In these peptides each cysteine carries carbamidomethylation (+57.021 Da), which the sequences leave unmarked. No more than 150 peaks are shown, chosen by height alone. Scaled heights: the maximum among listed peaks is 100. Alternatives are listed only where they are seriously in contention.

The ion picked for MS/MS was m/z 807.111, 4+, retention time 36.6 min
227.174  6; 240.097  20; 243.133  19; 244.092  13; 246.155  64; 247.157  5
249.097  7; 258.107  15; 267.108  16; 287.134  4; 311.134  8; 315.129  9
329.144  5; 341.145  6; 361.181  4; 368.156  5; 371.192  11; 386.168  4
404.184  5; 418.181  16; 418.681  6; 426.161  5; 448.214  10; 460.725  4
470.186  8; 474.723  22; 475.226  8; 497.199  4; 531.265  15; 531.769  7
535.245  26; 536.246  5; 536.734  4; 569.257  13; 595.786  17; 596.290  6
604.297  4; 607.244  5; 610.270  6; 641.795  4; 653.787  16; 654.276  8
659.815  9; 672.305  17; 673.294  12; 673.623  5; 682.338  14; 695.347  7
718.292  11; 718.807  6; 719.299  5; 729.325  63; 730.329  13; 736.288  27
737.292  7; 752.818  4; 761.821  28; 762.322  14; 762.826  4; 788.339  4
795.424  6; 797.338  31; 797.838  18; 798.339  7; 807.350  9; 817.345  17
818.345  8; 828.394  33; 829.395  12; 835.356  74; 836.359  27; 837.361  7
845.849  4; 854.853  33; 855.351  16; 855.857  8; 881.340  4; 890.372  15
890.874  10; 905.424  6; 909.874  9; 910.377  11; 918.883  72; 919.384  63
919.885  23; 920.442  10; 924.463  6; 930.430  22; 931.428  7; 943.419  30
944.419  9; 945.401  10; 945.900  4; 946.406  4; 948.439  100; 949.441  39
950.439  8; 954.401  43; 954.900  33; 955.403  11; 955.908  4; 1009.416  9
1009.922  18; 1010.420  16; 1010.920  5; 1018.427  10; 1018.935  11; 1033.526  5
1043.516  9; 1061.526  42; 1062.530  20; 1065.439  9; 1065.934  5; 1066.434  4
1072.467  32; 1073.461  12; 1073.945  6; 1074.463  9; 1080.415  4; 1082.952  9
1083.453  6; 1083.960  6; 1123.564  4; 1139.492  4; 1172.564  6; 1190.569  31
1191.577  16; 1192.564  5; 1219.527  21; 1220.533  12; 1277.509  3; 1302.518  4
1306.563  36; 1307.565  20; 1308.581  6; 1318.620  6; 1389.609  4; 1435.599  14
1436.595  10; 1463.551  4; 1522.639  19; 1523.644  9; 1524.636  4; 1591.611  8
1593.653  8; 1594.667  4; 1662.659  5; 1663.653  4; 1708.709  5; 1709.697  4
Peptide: EHPGGEEVLLEQAGADASESFEDVGHSSDAR
Assignment confidence: almost certain
Runners-up: -
Modified residues: none; Molecular formula: C133H201N39O55; Calculated mass: 3224.4130 Da; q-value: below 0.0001
Peak identities:
m/z 948.44: b9
m/z 835.36: b8
m/z 918.88: y18^2
m/z 246.16: y2
m/z 729.33: y7
m/z 919.38: y18^2 M+1
m/z 954.40: y19^2
m/z 1061.53: b10
m/z 949.44: b9 M+1
m/z 1306.56: y12
m/z 828.39: y8
m/z 854.85: y16^2
m/z 954.90: y19^2 M+1
m/z 1072.47: y10
m/z 1190.57: b11
m/z 797.34: y15^2
m/z 943.42: y9
m/z 761.82: y14^2
m/z 736.29: b7
m/z 836.36: b8 M+1
m/z 535.25: y5
m/z 919.89: y18^2 M+2
m/z 930.43: b9-H2O
m/z 474.72: b9^2
m/z 1219.53: y11
m/z 240.10: internal EQ-H2O
m/z 1062.53: b10 M+1
m/z 1307.57: y12 M+1
m/z 1522.64: y14
m/z 243.13: internal LE
m/z 797.84: y15^2 M+1
m/z 1009.92: y20-NH3^2
m/z 595.79: b11^2
m/z 672.31: y6
m/z 817.35: b8-H2O
m/z 653.79: y12^2
m/z 267.11: b2
m/z 1010.42: y20-NH3^2 M+1
m/z 855.35: y16^2 M+1
m/z 418.18: b8^2
m/z 1191.58: b11 M+1
m/z 531.27: b10^2
m/z 890.37: y17^2
m/z 258.11: internal EQ
m/z 762.32: y14^2 M+1
m/z 1435.60: y13
m/z 244.09: internal GGE
m/z 569.26: internal PGGEEV
m/z 730.33: y7 M+1
m/z 1073.46: y10 M+1
m/z 1220.53: y11 M+1
m/z 829.40: y8 M+1
m/z 910.38: y18-NH3^2
m/z 955.40: y19^2 M+2
m/z 1018.94: y20^2 M+1
m/z 371.19: internal LEQ
m/z 1436.60: y13 M+1
m/z 945.40: y19-H2O^2
m/z 890.87: y17^2 M+1
m/z 448.21: y4
m/z 920.44: a9
m/z 1018.43: y20^2
m/z 1523.64: y14 M+1
m/z 1074.46: y10 M+2
m/z 659.82: b12^2
m/z 1043.52: b10-H2O
m/z 944.42: y9 M+1
m/z 315.13: internal AGAD
m/z 1082.95: y21^2
m/z 909.87: y18-H2O^2
m/z 1009.42: y20-H2O^2
m/z 950.44: b9 M+2
m/z 311.13: internal EQA-H2O
m/z 470.19: internal PGGEE
m/z 855.86: y16^2 M+2
m/z 818.35: b8-H2O M+1
m/z 475.23: b9^2 M+1
m/z 798.34: y15^2 M+2
m/z 837.36: b8 M+2
m/z 931.43: b9-H2O M+1
m/z 249.10: b2-H2O
m/z 737.29: b7 M+1
m/z 531.77: b10^2 M+1
m/z 610.27: y11^2
m/z 1318.62: b12
m/z 1083.45: y21^2 M+1
m/z 418.68: b8^2 M+1
m/z 227.17: internal LL
m/z 341.15: internal PGGE
m/z 1172.56: b11-H2O
m/z 1083.96: y21^2 M+2
m/z 1073.95: y21-H2O^2
m/z 596.29: b11^2 M+1
m/z 247.16: y2 M+1
m/z 536.25: y5 M+1
m/z 1033.53: a10
m/z 1010.92: y20-NH3^2 M+2
m/z 1708.71: y16
m/z 607.24: b6
m/z 329.14: internal EQA
m/z 1139.49: y22^2
m/z 386.17: internal EQAG
m/z 788.34: y15-H2O^2
m/z 955.91: y19^2 M+3
m/z 762.83: y14^2 M+2
m/z 1389.61: b27^2
m/z 361.18: y3
m/z 945.90: y19-H2O^2 M+1
m/z 845.85: y16-H2O^2
m/z 1524.64: y14 M+2
m/z 752.82: y14-H2O^2
m/z 536.73: y10^2
m/z 946.41: y19-H2O^2 M+2

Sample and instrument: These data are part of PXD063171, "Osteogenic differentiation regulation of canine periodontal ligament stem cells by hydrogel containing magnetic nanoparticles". Biological source: Canis lupus lupus. Sample details: material: periodontal ligament stem cells. Proteolysis was carried out with trypsin. Spectra from Q Exactive.